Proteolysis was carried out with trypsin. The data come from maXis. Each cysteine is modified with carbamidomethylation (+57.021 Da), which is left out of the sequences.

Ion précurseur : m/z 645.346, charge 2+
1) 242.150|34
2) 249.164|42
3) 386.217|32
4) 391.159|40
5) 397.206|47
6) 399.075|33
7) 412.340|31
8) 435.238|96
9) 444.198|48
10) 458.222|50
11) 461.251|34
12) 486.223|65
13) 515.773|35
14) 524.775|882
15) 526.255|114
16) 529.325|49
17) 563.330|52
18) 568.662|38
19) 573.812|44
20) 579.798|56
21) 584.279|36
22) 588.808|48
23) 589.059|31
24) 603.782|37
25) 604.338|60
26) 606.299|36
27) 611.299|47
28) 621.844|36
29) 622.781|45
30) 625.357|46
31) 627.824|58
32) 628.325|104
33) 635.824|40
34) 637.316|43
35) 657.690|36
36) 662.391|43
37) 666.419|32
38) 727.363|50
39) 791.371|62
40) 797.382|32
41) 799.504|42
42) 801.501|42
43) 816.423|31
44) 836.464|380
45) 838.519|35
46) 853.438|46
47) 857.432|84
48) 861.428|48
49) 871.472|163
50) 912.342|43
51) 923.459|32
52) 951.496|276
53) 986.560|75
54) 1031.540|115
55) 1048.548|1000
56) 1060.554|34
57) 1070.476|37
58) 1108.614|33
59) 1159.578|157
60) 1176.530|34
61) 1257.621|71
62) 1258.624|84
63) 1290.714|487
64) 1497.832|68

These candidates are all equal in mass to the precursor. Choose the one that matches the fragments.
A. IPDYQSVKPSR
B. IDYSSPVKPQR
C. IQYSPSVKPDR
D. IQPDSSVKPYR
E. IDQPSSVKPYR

D. Matching b and y ions: 1 for A, 1 for B, 4 for C, 10 for D and 6 for E.

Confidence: 0.99
Ions assigned: 242.150 [b_2], 435.238 [y_3], 486.223 [internal-PDSSV], 515.773 [y_9-H2O++], 524.775 [y_9++], 563.330 [y_4], 579.798 [y_10-H2O++], 588.808 [y_10++], 662.391 [y_5], 727.363 [b_7], 836.464 [y_7], 951.496 [y_8], 1048.548 [y_9], 1159.578 [y_10-NH3]